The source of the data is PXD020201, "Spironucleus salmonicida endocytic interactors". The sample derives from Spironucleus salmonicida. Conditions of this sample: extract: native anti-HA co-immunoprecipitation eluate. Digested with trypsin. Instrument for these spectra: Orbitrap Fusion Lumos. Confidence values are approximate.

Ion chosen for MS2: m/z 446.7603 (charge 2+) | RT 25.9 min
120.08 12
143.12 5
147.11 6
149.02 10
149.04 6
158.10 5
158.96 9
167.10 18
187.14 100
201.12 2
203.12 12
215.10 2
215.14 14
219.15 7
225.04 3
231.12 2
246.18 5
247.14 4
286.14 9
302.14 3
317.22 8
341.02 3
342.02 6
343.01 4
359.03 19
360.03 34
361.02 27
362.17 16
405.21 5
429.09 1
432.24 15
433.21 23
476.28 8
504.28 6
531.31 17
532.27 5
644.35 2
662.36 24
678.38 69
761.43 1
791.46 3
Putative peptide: TLFVDAVK (0.99)
PTMs: none
Molecular formula: C42H69N9O12
Explained intensity: 58%
Backbone bonds with an ion: 7 of 7
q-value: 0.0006
Species: Spironucleus salmonicida
Precursor neutral mass: 891.506 Da
Stretches of unproven order: none
Interpreted peaks:
120.08  Imm-F
147.11  y1
187.14  a2
215.10  int. VD
215.14  b2
219.15  int. FV-CO
246.18  y2
247.14  int. FV
286.14  int. VDA
317.22  y3
362.17  int. FVD
432.24  y4
433.21  int. FVDA
531.31  y5
678.38  y6
791.46  y7